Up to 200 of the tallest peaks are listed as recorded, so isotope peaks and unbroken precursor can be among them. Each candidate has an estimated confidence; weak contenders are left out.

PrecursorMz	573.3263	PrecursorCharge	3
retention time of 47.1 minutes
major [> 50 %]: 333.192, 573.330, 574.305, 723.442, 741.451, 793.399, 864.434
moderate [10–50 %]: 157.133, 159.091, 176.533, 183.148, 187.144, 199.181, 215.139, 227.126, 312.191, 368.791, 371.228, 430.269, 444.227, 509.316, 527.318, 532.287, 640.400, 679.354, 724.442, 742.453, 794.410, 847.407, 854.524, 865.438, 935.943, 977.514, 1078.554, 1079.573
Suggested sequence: SKLTPITIANFAQWK (confident, 99%)
Modified residues: none; Molecular formula: C81H128N20O21; Monoisotopic mass: 1716.9563 Da; Error: +0.5 ppm; Matched intensity: 75%; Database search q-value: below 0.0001; From protein: Translation machinery-associated protein 46 (TMA46, Q12000); Residues: 236-250; Species: Saccharomyces cerevisiae; Measured neutral mass: 1716.957 Da; Stretches of unproven order: S1-T4, A12-Q13, W14-K15
Peaks accounted for: 333.192 y2, 532.287 y4, 679.354 y5, 793.399 y6, 864.434 y7, 977.514 y8, 1078.554 y9, 430.269 b4, 527.318 b5, 640.400 b6, 741.451 b7, 371.228 b7++, 854.524 b8, 444.227 y3-NH3, 847.407 y7-NH3, 312.191 b3-NH3, 723.442 b7-H2O, 187.144 internal-LT-CO, 215.139 internal-LT, 159.091 imm(W), 724.442 b7-H2O 13C, 742.453 b7 13C, 865.438 y7 13C

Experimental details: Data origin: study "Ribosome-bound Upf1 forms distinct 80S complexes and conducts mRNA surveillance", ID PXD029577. In terms of species, the sample is from Saccharomyces cerevisiae. Experimental condition: method: Orbitrap Fusion Lumos, C-terminal FLAG tag dataset. Protease: trypsin.